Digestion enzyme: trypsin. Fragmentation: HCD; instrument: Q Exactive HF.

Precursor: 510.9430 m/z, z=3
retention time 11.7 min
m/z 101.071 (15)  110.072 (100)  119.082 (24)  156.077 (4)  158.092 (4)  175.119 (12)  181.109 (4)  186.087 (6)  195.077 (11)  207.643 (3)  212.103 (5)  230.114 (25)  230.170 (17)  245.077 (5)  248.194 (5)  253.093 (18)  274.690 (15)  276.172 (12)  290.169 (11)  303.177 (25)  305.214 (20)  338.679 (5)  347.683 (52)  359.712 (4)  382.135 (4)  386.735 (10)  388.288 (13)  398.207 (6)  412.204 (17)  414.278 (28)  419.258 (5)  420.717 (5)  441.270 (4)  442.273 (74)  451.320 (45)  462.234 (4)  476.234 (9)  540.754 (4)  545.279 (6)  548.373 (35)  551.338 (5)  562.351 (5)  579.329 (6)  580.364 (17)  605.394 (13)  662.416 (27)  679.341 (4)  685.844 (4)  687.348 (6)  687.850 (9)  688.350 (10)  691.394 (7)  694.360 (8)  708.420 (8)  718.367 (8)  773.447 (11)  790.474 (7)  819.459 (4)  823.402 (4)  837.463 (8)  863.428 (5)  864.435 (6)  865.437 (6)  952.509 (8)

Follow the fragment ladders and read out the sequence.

A precursor at m/z 510.9430 with charge 3+ means a neutral mass of 1529.807 Da.

y ladder (C-terminus first), start = water + proton (19.018):
y1 451.320: +432.302 = K(+304.21)
y2 580.364: +129.044 = E
y3 708.420: +128.056 = Q
y4 837.463: +129.043 = E
From the last y ion to the intact peptide (MH+): 693.35 = an unresolved gap

b-ion series, N-terminus onward, starting at 1.007 (a proton):
b1 442.273: +441.266 = H with the terminal +304.21
b2 579.329: +137.056 = H
b3 694.360: +115.031 = D
b4 823.402: +129.042 = E
How far from the last b ion to MH+ minus water? 689.40 = an unresolved gap

The peptide comes out as [+304.2071]-HHDEQEK[+304.2071], calculated mass 1529.808 Da.

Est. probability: 99%
Assigned peaks: 451.320 = y1; 580.364 = y2; 708.420 = y3; 837.463 = y4; 545.279 = y6(2+); 442.273 = b1; 579.329 = b2; 290.169 = b2(2+); 694.360 = b3; 347.683 = b3(2+); 823.402 = b4; 412.204 = b4(2+); 476.234 = b5(2+); 540.754 = b6(2+); 562.351 = y2-H2O; 691.394 = y3-NH3; 819.459 = y4-H2O; 338.679 = b3-H2O(2+); 414.278 = a1; 551.338 = a2; 245.077 = internal DE; 253.093 = internal HD; 382.135 = internal HDE; 101.071 = immonium Q; 110.072 = immonium H; 305.214 = intact tag